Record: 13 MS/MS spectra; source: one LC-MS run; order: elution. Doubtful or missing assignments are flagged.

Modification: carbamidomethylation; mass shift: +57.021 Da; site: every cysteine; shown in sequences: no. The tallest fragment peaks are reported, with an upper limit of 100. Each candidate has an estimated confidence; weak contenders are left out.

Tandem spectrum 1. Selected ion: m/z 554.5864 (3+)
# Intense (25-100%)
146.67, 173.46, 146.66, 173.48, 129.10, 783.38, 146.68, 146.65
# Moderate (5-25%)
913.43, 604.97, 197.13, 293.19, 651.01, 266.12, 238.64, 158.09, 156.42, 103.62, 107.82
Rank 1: unassigned

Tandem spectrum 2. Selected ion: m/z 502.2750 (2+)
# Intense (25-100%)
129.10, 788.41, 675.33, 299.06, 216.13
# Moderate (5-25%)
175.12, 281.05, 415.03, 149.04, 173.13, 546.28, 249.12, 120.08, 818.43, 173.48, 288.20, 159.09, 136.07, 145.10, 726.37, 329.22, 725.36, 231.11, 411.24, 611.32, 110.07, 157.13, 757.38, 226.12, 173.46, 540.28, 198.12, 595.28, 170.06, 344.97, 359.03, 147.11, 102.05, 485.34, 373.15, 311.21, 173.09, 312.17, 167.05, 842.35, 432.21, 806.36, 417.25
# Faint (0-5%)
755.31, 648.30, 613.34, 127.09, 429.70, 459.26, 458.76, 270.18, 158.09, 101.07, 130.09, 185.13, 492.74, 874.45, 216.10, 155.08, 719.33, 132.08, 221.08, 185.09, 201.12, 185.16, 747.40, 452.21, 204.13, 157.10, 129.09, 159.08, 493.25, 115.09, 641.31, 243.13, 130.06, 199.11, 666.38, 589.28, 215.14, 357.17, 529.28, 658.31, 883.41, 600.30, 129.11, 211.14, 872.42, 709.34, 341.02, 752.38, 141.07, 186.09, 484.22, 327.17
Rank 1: SKIEEEIR
Reliability: 98%
Close rivals: -
Annotated peaks:
175.12 y1
288.20 y2
417.25 y3
546.28 y4
675.33 y5
788.41 y6
458.76 y7 2+
216.13 b2
329.22 b3
158.09 y1-NH3
198.12 b2-H2O
199.11 b2-NH3
311.21 b3-H2O
102.05 immonium E
129.11 immonium R
459.26 y7 2+ isotope
Probable second peptide in the scan: EFNAEVHR, 2+, precursor 501.24. Ions: y2 312.17, y3 411.24, y4 540.28, y5 611.32, y6 725.36

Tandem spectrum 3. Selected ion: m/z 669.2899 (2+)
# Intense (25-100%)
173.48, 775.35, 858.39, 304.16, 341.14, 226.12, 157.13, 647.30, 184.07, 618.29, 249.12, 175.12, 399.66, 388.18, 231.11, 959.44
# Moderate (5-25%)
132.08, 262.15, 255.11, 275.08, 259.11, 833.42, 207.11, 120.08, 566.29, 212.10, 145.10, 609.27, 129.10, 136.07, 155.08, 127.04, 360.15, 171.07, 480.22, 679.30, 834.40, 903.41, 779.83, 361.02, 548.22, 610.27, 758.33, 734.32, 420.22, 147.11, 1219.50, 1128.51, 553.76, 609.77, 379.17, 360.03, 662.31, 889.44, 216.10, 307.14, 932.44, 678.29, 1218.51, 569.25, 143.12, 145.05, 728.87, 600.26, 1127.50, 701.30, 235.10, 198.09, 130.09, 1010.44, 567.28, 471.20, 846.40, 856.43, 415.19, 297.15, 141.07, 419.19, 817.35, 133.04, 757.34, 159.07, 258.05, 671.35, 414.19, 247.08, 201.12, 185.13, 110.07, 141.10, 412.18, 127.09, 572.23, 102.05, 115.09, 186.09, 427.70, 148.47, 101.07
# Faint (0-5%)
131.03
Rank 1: no reliable match

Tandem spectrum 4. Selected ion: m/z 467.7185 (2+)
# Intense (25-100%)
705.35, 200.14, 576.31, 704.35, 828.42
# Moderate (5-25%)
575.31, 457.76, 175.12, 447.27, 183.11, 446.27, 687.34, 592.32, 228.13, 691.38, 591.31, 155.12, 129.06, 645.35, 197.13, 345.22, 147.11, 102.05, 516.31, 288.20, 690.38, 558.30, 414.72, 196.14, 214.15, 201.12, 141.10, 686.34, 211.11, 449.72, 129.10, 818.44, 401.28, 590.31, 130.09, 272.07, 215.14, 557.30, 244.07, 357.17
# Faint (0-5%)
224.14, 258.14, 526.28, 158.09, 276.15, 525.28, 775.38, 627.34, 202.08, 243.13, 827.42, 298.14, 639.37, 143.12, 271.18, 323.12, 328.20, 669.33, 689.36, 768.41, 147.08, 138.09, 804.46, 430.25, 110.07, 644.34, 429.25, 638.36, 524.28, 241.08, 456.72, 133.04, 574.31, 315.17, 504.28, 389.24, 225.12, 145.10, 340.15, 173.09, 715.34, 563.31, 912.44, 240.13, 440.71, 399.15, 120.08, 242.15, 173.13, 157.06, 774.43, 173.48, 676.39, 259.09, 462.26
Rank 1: ECEDIIR
Reliability: 90%
Close rivals: -
Annotated peaks:
175.12 y1
288.20 y2
401.28 y3
516.31 y4
645.35 y5
158.09 y1-NH3
271.18 y2-NH3
627.34 y5-H2O
272.07 b2-H2O
102.05 a1
133.04 immonium C(cam)

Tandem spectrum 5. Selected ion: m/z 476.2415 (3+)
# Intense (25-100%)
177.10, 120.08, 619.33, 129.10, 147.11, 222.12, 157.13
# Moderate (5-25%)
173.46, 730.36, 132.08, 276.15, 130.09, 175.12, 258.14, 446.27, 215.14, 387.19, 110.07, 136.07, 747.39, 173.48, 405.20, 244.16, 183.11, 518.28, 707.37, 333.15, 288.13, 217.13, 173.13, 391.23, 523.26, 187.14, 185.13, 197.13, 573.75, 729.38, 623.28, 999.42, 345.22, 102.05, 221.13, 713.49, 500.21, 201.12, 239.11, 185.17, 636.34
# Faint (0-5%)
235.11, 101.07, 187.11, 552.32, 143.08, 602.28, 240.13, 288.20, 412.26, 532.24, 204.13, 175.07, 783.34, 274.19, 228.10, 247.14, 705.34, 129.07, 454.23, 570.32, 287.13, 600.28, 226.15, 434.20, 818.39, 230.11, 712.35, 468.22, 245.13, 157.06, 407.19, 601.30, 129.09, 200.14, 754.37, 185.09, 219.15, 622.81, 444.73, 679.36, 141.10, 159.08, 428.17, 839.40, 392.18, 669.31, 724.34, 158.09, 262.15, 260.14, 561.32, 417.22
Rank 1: unidentified

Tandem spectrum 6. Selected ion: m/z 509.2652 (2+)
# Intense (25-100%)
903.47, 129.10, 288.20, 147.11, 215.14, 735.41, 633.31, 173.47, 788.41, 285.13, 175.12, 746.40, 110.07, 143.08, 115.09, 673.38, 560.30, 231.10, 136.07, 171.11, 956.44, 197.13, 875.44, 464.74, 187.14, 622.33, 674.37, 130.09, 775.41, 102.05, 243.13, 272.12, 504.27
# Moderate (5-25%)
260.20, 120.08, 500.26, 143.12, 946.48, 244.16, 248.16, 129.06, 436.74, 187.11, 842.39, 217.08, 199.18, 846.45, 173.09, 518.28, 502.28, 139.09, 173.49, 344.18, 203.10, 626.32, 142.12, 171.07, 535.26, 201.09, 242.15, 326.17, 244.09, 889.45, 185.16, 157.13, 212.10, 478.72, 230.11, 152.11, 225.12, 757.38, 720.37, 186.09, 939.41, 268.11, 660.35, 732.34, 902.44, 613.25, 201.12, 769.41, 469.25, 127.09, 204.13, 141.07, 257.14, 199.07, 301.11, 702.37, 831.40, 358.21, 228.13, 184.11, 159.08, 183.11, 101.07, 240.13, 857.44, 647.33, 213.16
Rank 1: AGTDIDNALK
Reliability: 95%
Close rivals: -
Annotated peaks:
147.11 y1
260.20 y2
560.30 y5
673.38 y6
788.41 y7
889.45 y8
946.48 y9
129.06 b2
230.11 b3
129.10 y1-H2O
130.09 y1-NH3
464.74 y9-H2O 2+
212.10 b3-H2O
101.07 a2
Probable second peptide in the scan: AAELETDIR, 2+, precursor 509.26. Ions: b2 143.08, y1 175.12, b3 272.12, y2 288.20, y4 504.27, y5 633.31, y6 746.40, y7 875.44

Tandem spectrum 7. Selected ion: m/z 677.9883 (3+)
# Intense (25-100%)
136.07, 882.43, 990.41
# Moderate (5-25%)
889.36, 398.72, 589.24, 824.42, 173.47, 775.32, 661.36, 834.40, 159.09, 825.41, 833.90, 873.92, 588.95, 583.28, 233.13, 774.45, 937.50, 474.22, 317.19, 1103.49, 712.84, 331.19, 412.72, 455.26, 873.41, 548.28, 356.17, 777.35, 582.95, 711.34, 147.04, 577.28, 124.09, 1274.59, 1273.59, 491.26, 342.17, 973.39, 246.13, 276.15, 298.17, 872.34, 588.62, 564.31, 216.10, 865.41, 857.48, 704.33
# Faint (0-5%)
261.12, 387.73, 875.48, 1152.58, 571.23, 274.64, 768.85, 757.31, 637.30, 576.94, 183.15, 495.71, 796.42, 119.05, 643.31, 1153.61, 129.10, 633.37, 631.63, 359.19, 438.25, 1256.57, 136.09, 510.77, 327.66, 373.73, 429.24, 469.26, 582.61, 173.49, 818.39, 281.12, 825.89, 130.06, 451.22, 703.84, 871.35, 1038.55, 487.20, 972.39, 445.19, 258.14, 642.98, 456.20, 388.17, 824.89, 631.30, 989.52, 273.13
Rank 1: no confident match

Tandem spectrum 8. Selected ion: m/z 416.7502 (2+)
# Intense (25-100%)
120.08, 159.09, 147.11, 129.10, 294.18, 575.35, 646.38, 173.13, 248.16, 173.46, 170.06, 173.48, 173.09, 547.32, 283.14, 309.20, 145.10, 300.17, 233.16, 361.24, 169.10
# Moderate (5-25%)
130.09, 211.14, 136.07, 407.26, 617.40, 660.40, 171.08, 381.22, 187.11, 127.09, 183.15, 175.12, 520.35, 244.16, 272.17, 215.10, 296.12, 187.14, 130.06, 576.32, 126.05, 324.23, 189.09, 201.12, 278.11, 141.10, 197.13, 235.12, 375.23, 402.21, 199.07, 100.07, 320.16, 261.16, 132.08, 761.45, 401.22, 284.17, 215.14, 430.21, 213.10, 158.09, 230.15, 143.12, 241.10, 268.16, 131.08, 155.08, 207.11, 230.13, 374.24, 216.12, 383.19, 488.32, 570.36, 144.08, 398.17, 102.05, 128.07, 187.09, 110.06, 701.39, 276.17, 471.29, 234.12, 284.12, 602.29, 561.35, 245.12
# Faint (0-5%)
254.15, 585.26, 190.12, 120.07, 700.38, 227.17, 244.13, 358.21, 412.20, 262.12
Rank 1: ATLWLTK
Reliability: 95%
Close rivals: -
Annotated peaks:
147.11 y1
248.16 y2
361.24 y3
547.32 y4
660.40 y5
761.45 y6
173.09 b2
129.10 y1-H2O
130.09 y1-NH3
230.15 y2-H2O
155.08 b2-H2O
268.16 b3-H2O
145.10 a2
401.22 internal TLW
159.09 immonium W

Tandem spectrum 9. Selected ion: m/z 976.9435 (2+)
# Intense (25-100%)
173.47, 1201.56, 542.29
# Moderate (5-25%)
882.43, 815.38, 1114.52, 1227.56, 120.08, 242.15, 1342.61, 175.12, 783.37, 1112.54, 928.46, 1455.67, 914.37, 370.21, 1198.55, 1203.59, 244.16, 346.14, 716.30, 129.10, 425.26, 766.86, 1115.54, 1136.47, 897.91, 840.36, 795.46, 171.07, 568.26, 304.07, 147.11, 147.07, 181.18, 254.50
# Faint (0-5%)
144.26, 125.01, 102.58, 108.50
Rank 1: ESFSDSVSGELSADPNSPK
Reliability: 90%
Close rivals: -
Annotated peaks:
147.11 y1
244.16 y2
542.29 y5
815.38 y8
928.46 y9
1114.52 y11
1201.56 y12
129.10 y1-H2O
346.14 b3-H2O
120.08 immonium F
Probable second peptide in the scan: LQQELDDMVVDQDHLR, 2+, precursor 977.48. Ions: y1 175.12, b2 242.15, b3 370.21, y3 425.26, y6 783.37, y7 882.43, y9 1112.54

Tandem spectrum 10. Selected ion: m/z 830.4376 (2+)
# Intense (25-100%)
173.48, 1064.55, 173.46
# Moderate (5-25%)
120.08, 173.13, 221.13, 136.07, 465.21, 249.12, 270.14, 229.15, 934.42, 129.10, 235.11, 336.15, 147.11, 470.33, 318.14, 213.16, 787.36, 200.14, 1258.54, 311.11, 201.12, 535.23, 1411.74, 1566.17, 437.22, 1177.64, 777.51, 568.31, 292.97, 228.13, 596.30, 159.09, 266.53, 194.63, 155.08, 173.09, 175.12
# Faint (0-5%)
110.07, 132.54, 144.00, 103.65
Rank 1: TFSFLPEYLNSTLK
Reliability: 85%
Close rivals: -
Annotated peaks:
147.11 y1
1064.55 y9
1177.64 y10
1411.74 y12
249.12 b2
336.15 b3
596.30 b5
129.10 y1-H2O
318.14 b3-H2O
465.21 b4-H2O
221.13 a2
568.31 a5
120.08 immonium F
136.07 immonium Y

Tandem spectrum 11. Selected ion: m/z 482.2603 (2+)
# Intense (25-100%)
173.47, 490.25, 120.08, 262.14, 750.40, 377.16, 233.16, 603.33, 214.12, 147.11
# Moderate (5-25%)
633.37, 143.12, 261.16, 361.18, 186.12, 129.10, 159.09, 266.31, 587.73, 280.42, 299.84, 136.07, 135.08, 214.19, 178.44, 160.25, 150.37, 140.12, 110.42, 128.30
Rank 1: unassigned

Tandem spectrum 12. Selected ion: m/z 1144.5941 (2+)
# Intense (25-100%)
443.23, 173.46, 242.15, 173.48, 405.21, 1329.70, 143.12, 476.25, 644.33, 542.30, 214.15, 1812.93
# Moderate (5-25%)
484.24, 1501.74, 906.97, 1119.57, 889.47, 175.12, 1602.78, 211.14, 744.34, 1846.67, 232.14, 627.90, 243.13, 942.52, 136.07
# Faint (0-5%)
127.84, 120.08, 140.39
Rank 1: unknown

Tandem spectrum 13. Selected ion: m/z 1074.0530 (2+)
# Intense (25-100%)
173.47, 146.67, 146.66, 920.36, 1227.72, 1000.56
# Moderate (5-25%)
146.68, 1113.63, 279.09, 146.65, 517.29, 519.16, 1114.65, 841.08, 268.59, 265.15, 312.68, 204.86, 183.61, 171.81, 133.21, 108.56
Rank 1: no confident match

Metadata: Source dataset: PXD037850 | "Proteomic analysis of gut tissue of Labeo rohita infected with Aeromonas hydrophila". organism=Labeo rohita. Sample details: material: intestine tissue; treatment: vehicle (PBS injection); time: 48 hours post infection. Enzyme: trypsin. The peptide ions were fragmented by HCD; the mass spectrometer was Orbitrap Fusion.